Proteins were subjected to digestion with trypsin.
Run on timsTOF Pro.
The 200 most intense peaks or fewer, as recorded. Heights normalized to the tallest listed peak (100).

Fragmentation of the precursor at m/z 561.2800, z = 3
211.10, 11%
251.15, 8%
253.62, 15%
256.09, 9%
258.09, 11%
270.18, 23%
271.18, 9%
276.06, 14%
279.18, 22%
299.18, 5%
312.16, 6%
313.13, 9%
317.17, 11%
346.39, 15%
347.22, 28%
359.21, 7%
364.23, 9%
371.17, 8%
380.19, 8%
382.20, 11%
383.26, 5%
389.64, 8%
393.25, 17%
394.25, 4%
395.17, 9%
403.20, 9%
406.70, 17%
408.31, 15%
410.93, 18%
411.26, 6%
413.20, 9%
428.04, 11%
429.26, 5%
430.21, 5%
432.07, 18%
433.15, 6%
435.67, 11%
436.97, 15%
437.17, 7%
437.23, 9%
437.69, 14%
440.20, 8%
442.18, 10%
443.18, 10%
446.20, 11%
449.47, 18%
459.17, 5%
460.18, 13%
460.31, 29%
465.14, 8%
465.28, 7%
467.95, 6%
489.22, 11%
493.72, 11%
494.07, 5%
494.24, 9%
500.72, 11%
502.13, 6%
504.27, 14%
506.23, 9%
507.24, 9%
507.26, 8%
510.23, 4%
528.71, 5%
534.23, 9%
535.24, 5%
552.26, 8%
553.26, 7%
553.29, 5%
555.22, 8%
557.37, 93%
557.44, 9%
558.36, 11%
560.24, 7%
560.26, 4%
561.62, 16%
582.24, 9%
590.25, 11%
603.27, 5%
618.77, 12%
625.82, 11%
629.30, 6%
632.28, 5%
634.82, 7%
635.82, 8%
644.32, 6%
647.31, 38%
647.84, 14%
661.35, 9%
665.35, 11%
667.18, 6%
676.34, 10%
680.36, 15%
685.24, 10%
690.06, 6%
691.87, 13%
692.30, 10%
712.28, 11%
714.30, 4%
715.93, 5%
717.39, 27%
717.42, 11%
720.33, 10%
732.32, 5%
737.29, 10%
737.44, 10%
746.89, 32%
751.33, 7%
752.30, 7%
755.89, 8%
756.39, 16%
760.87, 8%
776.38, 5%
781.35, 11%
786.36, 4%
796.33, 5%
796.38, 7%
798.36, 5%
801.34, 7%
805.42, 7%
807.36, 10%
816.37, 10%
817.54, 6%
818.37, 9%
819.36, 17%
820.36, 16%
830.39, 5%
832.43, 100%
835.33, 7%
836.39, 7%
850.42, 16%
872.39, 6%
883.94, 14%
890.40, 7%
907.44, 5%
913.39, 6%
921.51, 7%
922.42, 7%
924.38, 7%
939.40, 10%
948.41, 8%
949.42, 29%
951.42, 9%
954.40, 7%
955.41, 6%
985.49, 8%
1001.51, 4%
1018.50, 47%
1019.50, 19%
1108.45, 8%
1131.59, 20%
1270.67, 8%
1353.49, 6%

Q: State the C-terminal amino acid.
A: Lysine (K)

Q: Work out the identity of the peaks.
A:
347.22,y3+
460.31,y4+
557.37,y5+
279.18,y5++
717.39,y6+
832.43,y7+
1018.50,y8+
1131.59,y9+
634.82,y10++
755.89,y12++
850.42,b7+
270.18,y5-H2O++
625.82,y10-H2O++
746.89,y12-H2O++
534.23,b5-NH3+
647.31,b6-NH3+
948.41,b8-NH3+
1108.45,b9-NH3+
380.19,EIH internal
411.26,PLSL internal
494.24,NEIH internal
552.26,HLWD internal
535.24,b5-NH3+ iso1
1019.50,y8+ iso1

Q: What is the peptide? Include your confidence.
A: GNEIHLWDC(+57.02)PLSLK
Assignment confidence: secure